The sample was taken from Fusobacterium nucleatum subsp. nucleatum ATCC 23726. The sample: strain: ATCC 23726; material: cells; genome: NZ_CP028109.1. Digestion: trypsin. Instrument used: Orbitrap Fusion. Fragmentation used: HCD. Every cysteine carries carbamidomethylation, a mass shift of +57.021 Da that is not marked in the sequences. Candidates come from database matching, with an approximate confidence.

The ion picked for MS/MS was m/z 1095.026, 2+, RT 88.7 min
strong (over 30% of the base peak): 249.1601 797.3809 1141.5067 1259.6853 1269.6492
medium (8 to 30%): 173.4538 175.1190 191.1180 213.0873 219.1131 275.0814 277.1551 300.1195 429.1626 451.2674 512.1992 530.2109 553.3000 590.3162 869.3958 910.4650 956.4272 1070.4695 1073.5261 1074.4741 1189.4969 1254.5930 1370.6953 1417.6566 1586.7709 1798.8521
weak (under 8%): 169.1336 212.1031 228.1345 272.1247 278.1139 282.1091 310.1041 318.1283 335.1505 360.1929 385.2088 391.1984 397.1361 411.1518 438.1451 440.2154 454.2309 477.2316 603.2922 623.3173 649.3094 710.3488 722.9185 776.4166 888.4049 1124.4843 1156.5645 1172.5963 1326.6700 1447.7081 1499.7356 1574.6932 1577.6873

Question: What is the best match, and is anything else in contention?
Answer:
#1 LYNPDSETPVYISSGDYIR (99%)

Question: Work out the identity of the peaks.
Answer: y1+ (175.1190); int NP (212.1031); int PD (213.0873); a2+ (249.1601); b2+ (277.1551); int YN (278.1139); int PDS-H2O (282.1091); int PDS (300.1195); int SET (318.1283); int PVY (360.1929); b3+ (391.1984); int PDSE (429.1626); y3+ (451.2674); int PDSET (530.2109); y5+ (623.3173); y6+ (710.3488); y7+ (797.3809); y8+ (910.4650); y9+ (1073.5261); y10+ (1172.5963); y11+ (1269.6492); y12+ (1370.6953); y13+ (1499.7356); y14+ (1586.7709); y16+ (1798.8521)

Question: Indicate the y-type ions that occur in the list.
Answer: y1, y3, y5, y6, y7, y8, y9, y10, y11, y12, y13, y14 and y16.

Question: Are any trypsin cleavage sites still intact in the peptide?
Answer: Count: 0.